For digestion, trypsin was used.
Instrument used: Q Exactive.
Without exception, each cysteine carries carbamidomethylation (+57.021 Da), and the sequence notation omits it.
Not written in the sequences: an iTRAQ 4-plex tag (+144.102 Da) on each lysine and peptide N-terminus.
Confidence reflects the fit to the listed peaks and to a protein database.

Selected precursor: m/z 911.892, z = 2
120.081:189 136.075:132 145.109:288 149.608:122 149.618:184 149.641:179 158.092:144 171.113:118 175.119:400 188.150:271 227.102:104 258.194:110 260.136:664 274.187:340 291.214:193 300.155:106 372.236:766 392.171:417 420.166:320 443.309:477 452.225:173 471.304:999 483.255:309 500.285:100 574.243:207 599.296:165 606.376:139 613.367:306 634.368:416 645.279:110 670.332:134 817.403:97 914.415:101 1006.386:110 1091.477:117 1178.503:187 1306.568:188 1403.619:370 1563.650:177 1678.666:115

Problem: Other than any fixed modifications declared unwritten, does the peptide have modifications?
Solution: No modifications to list.

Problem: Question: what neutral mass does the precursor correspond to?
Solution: The neutral mass is 1821.769 Da, from (m/z − 1.00728) × 2.

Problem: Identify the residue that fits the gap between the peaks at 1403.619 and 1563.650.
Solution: With a residue mass of 160.031, cysteine (C) with carbamidomethylation matches the gap of 160.031.

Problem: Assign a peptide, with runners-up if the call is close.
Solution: DCPGASCNFAFYGGR (0.99)

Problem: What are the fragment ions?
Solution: 175.12 y1 +R, 452.23 y4 +YGG, 599.30 y5 +F, 670.33 y6 +A, 817.40 y7 +F, 1091.48 y9 +CN, 1178.50 y10 +S, 1306.57 y12 +GA, 1403.62 y13 +P, 1563.65 y14 +C, 260.14 b1 +D, 420.17 b2 +C, 574.24 b4 +PG, 645.28 b5 +A, 1006.39 b8 +SCN, 158.09 y1-NH3, 914.42 y8-NH3, 392.17 a2, 120.08 imm F, 136.08 imm Y, 145.11 intact tag

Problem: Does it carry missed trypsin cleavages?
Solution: No missed cleavages.

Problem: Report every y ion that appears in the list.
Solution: y1, y4, y5, y6, y7, y9, y10, y12, y13 and y14.

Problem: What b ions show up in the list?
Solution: b1, b2, b4, b5 and b8.